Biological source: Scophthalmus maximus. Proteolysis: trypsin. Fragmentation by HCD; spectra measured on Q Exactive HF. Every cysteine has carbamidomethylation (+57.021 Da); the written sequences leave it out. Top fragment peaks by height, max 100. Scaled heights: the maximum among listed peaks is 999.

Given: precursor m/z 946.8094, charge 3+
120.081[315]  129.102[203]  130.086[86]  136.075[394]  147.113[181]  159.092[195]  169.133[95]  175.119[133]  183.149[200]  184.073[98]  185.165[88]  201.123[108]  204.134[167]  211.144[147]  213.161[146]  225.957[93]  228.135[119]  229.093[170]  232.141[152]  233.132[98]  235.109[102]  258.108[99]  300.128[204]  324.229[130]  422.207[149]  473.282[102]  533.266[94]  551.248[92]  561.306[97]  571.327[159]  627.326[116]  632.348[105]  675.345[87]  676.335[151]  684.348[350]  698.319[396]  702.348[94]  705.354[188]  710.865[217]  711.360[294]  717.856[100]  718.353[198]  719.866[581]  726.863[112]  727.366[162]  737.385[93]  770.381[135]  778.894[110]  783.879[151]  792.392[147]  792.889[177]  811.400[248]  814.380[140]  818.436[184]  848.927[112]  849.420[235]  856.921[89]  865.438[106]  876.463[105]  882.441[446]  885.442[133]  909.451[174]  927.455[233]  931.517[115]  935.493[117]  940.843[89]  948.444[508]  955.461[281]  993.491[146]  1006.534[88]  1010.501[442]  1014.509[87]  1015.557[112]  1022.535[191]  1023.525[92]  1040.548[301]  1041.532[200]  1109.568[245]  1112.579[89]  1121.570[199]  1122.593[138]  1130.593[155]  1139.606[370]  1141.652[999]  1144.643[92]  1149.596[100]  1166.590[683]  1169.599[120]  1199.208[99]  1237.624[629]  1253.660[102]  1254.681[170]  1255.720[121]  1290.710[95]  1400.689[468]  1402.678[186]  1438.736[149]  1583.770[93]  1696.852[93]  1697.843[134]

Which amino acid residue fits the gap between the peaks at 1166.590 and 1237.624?
The gap amounts to 71.034; the matching residue is alanine (A) at residue mass 71.037.

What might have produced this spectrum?
- EQN[Deamidated]GRLDILVNNAYAGVQAIFESMGK | good, 95%

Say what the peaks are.
147.11 → y1
204.13 → y2
422.21 → y4
551.25 → y5
698.32 → y6
811.40 → y7
882.44 → y8
1010.50 → y9
1109.57 → y10
1166.59 → y11
1237.62 → y12
1400.69 → y13
258.11 → b2
814.38 → b7
927.46 → b8
1040.55 → b9
1139.61 → b10
1253.66 → b11
627.33 → b11^2
684.35 → b12^2
1438.74 → b13
719.87 → b13^2
865.44 → b16^2
1014.51 → b19^2
129.10 → y1-18
130.09 → y1-17
727.37 → y14-18^2
909.45 → b8-18
1022.54 → b9-18
1023.53 → b9-17
1122.59 → b10-17
561.31 → b10-18^2
675.35 → b12-18^2
710.87 → b13-18^2
711.36 → b13-17^2
1583.77 → b14-18
792.39 → b14-18^2
792.89 → b14-17^2
856.92 → b16-17^2
185.17 → internal-LV-28
213.16 → internal-LV
228.14 → internal-VQ
229.09 → internal-NN
235.11 → internal-AY
300.13 → internal-NNA
120.08 → imm(F)
136.08 → imm(Y)

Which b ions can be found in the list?
b2, b7, b8, b9, b10, b11, b12, b13, b16 and b19.

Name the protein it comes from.
Putative homeobox and leucine zipper protein Homez (SMAX5B_005998, A0A2U9BLJ1), residues 83 to 108 (other genes whose proteins hold it: 2).